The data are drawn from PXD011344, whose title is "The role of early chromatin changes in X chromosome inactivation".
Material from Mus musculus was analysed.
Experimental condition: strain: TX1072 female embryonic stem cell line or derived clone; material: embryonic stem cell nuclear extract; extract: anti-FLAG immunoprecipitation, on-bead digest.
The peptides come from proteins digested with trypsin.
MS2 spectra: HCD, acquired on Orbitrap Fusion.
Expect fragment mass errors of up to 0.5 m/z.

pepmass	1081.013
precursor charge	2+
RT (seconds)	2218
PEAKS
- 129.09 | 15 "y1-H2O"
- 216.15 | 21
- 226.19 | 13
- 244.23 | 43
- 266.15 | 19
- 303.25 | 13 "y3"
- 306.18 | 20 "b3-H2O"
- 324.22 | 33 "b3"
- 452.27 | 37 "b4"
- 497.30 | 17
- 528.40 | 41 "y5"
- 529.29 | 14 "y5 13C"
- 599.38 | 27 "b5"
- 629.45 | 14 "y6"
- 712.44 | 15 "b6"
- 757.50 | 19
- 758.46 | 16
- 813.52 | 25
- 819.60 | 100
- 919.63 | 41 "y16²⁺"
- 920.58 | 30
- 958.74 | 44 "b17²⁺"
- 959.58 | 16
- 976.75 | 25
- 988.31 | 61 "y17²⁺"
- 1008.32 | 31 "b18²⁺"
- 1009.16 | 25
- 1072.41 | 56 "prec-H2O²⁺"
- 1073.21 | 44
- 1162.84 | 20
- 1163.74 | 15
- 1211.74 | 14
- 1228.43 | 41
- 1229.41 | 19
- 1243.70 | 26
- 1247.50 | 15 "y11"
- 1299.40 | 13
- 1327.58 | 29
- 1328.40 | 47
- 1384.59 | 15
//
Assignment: SVHQFLAMCDRDETPQGVK
Estimated confidence: 99%
Modifications: none; Source protein: Ubiquitin carboxyl-terminal hydrolase 54 (Usp54, Q8BL06); Precursor neutral mass: 2160.011 Da; Stretches of unproven order: S1-V2, A7-M8, C9-E13, P15-Q16